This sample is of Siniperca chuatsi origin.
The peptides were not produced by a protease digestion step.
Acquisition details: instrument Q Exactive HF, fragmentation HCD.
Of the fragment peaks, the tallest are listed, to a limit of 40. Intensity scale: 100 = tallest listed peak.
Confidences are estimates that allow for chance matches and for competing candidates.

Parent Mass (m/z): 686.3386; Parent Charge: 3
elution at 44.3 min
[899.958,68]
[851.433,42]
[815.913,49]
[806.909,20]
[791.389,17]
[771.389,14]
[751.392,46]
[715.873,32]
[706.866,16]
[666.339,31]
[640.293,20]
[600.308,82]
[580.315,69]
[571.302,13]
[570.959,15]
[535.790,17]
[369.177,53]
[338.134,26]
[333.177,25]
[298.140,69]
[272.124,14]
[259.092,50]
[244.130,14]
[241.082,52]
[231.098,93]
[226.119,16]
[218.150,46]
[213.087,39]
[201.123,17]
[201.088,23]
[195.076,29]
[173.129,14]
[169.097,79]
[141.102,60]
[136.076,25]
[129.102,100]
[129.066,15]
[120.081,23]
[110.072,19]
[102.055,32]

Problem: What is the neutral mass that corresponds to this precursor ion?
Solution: 2055.994 Da, the result of (m/z minus 1.00728) times 3.

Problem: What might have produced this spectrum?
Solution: EEPAEAVGDWRKNIEDKA (99%)

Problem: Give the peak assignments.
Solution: a1 (102.055), PA-CO internal (141.102), PA internal (169.097), AE internal (201.088), y2-NH3 (201.123), y2 (218.150), a2 (231.098), b2-H2O (241.082), DK internal (244.130), b2 (259.092), AEA internal (272.124), EPA internal (298.140), y3 (333.177), b3-H2O (338.134), PAEA internal (369.177), y9^2+ (580.315), y16^3+ (600.308), y11^2+ (666.339), y12-H2O^2+ (706.866), y12^2+ (715.873), y13^2+ (751.392), y14-H2O^2+ (806.909), y14^2+ (815.913), y15^2+ (851.433), y16^2+ (899.958)